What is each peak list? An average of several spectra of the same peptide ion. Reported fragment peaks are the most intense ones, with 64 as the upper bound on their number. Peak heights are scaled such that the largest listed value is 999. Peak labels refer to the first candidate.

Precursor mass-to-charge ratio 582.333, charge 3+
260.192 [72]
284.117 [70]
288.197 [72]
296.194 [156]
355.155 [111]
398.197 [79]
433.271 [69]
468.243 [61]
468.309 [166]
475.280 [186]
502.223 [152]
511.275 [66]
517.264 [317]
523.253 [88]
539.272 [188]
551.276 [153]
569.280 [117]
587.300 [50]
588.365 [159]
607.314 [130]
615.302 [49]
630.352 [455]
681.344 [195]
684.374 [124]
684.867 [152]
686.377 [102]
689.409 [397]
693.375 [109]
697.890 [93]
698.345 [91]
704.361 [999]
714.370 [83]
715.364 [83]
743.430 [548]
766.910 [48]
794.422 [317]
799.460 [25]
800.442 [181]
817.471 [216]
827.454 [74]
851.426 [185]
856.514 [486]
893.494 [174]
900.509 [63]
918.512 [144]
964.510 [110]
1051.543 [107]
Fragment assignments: y2 260.19; internal-PEG 284.12; internal-PEGA 355.16; internal-PEGAL 468.24; y4 475.28; internal-PEGALT 569.28; y5 588.37; y13-18^2 684.37; y13-17^2 684.87; a7 686.38; y6 689.41; y13^2 693.38; b7 714.37; y14^2 766.91; y7-18 799.46; y7-17 800.44; y7 817.47; b8 827.45; y8-18 900.51; y8 918.51
Top candidate: LVFPEGALTQTLSQLK
Confidence in the match: 99%
Other possibilities: nothing close
Modified residues: none
Theoretical neutral mass: 1743.9771 Da
Backbone bonds with an ion: 9 of 15

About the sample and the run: Species sampled: Zea mays. Fragment ions were generated by CID.